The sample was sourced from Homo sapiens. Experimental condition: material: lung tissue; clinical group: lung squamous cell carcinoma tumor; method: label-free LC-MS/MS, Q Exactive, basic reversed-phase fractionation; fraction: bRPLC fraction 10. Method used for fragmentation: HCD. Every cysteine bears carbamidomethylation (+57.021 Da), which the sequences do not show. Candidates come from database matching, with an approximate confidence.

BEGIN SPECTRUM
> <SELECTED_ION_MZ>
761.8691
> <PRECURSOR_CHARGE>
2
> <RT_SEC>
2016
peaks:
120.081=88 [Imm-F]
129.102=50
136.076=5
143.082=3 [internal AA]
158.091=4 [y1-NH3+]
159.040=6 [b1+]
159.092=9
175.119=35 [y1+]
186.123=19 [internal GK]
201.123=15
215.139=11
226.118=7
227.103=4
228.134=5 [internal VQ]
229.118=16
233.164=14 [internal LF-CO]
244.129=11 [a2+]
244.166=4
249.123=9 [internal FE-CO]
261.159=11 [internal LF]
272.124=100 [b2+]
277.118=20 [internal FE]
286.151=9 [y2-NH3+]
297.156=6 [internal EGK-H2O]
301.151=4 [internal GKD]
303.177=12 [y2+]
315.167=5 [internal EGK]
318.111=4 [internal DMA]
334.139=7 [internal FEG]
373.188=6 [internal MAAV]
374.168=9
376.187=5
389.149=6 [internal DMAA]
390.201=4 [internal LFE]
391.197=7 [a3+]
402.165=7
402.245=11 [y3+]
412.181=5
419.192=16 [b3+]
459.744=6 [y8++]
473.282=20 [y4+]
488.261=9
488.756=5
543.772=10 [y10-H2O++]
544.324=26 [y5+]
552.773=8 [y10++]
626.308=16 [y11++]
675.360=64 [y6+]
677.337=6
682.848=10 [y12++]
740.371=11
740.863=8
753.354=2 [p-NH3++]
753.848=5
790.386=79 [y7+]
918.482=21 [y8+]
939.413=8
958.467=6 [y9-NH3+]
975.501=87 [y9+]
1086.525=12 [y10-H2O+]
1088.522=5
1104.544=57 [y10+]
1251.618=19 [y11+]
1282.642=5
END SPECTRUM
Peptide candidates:
* (carb)-DLFEGKDMAAVQR: 0.99
Molecular formula: C64H103N19O22S | Precursor error: -0.6 ppm | Intensity explained: 81% | Bond coverage: 12 of 12 | Protein match: Transgelin (TAGLN, Q01995) | Taxon: Homo sapiens | Observed mass: 1521.724 Da | Stretches of unproven order: none